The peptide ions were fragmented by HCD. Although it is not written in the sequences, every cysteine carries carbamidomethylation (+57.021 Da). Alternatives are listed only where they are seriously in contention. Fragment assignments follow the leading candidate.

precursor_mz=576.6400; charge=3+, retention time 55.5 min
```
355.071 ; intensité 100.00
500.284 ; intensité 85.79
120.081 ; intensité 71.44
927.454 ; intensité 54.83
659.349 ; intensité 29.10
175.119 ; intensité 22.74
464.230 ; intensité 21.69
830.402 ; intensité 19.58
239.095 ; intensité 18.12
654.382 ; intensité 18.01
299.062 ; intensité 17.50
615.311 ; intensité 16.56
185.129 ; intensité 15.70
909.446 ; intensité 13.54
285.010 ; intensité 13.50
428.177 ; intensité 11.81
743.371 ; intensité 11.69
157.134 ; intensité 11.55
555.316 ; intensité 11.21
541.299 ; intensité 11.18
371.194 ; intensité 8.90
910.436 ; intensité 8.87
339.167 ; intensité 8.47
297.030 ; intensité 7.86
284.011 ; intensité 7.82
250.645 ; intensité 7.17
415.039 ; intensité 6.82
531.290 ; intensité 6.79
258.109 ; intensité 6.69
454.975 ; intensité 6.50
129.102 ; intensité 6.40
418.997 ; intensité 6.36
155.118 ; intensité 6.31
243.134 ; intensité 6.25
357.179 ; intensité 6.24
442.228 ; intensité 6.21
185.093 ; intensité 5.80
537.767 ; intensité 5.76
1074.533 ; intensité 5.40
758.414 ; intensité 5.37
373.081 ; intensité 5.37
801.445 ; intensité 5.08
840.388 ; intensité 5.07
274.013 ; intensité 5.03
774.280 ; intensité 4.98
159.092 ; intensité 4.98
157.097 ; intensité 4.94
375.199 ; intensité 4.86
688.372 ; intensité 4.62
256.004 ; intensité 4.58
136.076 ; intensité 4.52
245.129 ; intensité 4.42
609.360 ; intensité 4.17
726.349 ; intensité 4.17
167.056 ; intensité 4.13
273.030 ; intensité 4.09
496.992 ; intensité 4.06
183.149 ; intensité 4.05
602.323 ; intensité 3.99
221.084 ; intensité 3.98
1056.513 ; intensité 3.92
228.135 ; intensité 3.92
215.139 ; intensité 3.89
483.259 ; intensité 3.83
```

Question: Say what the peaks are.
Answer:
* 175.119 = y1
* 500.284 = y4
* 250.645 = y4++
* 615.311 = y5
* 743.371 = y6
* 830.402 = y7
* 927.454 = y8
* 464.230 = y8++
* 1074.533 = y9
* 537.767 = y9++
* 185.129 = b2
* 555.316 = b5
* 654.382 = b6
* 801.445 = b7
* 483.259 = y4-NH3
* 726.349 = y6-NH3
* 909.446 = y8-H2O
* 910.436 = y8-NH3
* 1056.513 = y9-H2O
* 157.134 = a2
* 157.097 = int PS-CO
* 185.093 = int PS
* 215.139 = int IE-CO
* 228.135 = int QV
* 243.134 = int IE
* 245.129 = int FP
* 258.109 = int EQ
* 339.167 = int EQV-H2O
* 357.179 = int EQV
* 371.194 = int IEQ
* 428.177 = int PSQD
* 442.228 = int AIEQ
* 120.081 = imm. F

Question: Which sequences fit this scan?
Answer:
#1 LAIEQVFPSQDPLDR 99%

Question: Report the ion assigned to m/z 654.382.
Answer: m/z 654.382 is assigned as b6, that is, the first 6 residues (LAIEQV), charge 1+.

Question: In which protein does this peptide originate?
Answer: Vacuolar protein sorting-associated protein 53 homolog (VPS53, Q5VIR6), residues 25 to 39.

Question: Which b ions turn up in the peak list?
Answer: b2, b5, b6 and b7.